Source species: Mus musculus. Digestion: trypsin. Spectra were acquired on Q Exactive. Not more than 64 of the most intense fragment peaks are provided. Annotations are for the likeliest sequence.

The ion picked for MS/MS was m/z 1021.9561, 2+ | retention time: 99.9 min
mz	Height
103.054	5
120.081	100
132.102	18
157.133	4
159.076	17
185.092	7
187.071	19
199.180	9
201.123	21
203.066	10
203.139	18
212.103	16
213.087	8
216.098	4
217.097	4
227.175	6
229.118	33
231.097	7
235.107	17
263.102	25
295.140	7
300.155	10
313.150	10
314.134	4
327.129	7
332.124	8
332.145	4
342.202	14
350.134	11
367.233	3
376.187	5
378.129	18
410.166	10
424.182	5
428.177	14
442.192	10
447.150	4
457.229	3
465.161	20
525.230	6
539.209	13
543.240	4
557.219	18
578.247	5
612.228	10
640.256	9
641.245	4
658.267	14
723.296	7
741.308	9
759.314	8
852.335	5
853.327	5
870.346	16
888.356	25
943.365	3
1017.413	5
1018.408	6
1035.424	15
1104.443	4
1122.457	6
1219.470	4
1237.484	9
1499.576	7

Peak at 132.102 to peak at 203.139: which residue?
The spacing comes out at 71.037. That corresponds to alanine (A), residue mass 71.037.

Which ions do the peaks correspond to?
120.081 imm(F); 132.102 y1; 159.076 internal DA-28; 185.092 a2; 187.071 internal DA; 199.180 internal LL-28; 201.123 internal DL-28; 203.066 internal SD; 203.139 y2; 212.103 internal PN; 213.087 b2; 216.098 internal NT; 217.097 internal FS-18; 227.175 internal LL; 229.118 internal DL; 231.097 internal TE; 235.107 internal FS; 263.102 internal DF; 295.140 internal PNT-18; 300.155 y3-18; 313.150 internal PNT; 314.134 internal TET-18; 327.129 b3; 332.124 internal FSD-18; 332.145 internal TET; 342.202 internal DLL; 350.134 internal FSD; 376.187 internal FDL; 378.129 internal DFD; 410.166 b4-18; 428.177 b4; 442.192 internal PNTE; 457.229 internal DLLD; 465.161 internal SDFD; 539.209 b5-18; 543.240 internal PNTET; 557.219 b5; 640.256 b6-18; 641.245 b6-17; 658.267 b6; 741.308 b7-18; 759.314 b7; 870.346 b8-18; 888.356 b8; 1017.413 b9-18; 1018.408 b9-18 13C; 1035.424 b9; 1104.443 b10-18; 1122.457 b10; 1219.470 b11-18; 1237.484 b11; 1499.576 b13

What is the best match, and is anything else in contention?
#1 DPNTETTEFSDFDLLDAL	very strong, 99%

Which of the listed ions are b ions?
b2, b3, b4, b5, b6, b7, b8, b9, b10, b11 and b13.

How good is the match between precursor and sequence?
The theoretical m/z is 1021.9575, which gives an error of -1.4 ppm.

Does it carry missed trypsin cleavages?
None.

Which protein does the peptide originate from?
Kininogen-1 (Kng1, O08677), residues 643 to 660.